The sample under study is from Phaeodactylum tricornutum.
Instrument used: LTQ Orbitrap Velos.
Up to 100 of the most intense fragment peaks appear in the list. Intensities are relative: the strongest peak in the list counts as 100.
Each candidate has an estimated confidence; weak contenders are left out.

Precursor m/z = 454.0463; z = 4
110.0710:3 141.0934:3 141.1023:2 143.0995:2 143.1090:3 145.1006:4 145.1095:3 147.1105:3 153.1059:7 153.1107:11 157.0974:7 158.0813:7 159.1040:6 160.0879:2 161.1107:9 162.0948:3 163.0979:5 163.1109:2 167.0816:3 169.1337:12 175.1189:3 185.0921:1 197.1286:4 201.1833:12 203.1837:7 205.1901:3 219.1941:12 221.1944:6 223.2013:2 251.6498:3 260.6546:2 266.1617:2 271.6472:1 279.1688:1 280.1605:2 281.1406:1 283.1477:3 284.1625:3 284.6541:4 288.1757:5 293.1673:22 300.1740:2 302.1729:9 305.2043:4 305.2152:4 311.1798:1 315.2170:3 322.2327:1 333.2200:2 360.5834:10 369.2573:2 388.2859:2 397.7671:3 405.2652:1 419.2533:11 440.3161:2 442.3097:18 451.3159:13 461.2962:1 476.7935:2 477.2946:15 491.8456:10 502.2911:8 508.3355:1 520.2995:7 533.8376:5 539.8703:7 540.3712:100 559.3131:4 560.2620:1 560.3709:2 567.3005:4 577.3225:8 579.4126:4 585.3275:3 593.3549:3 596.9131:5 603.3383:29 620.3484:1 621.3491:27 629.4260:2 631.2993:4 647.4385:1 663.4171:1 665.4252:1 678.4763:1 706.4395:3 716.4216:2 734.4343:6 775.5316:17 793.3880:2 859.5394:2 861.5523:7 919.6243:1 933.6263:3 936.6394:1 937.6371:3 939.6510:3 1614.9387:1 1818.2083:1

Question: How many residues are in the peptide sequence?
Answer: Its length is 8 residues.

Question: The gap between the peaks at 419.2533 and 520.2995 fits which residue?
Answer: A gap of 101.0462 fits threonine (T), residue mass 101.0477.

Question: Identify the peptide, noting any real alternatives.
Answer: (+304.21)-NTTIPVK(+304.21)K(+304.21)
Posterior probability: 0.99
Next best: none in contention

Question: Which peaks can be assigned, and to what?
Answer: 169.13 [int PV-CO], 197.13 [int PV], 305.22 [intact tag], 360.58 [y4^3+], 419.25 [b1], 442.31 [y2^2+], 451.32 [y1], 491.85 [y3^2+], 502.29 [b2-H2O], 520.30 [b2], 540.37 [y4^2+], 593.35 [a3], 596.91 [y5^2+], 603.34 [b3-H2O], 621.35 [b3], 629.43 [int PVK(+304.21)], 647.44 [y6^2+], 706.44 [a4], 716.42 [b4-H2O], 734.43 [b4]

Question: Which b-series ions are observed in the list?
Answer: b1, b2, b3 and b4.

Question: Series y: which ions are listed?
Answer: y1, y2, y3, y4, y5 and y6.

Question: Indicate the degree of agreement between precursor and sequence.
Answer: Calculation gives m/z 454.0473, hence an error of -2.2 ppm.

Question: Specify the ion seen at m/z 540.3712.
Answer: The peak at m/z 540.3712 is assigned to y4^2+, which represents the last 4 residues (PVKK), charge 2+.